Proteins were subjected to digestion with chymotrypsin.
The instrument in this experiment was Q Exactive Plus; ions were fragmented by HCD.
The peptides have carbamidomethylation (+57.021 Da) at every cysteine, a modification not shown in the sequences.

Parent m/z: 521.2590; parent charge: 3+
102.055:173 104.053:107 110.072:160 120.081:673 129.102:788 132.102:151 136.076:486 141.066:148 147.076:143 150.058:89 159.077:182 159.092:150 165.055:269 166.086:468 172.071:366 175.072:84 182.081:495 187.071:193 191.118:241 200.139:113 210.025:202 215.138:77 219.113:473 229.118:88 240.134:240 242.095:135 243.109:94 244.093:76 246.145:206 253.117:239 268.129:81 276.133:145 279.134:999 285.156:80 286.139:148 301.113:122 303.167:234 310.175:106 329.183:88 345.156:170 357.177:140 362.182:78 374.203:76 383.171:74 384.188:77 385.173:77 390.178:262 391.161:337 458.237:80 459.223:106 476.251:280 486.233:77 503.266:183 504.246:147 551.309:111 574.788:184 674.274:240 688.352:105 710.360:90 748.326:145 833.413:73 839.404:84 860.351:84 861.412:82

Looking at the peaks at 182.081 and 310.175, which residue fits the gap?
Taking the difference yields 128.094, in agreement with lysine (K), residue mass 128.095.

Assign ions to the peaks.
immonium E	102.06
immonium Y	136.08
y2-NH3^2	147.08
a2	159.08
y1	182.08
b2	187.07
b3	301.11
y2	310.18
y6^2	383.17
y9^2	574.79
y11^2	688.35

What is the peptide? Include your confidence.
ADNILRNPNDEKY
Certainty: 0.99

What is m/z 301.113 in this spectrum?
m/z 301.113 is assigned as b3, that is, the first 3 residues (ADN), charge 1+.

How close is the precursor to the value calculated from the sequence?
Referenced to the computed m/z of 521.2584, the error is +1.2 ppm.

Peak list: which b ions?
b2 and b3.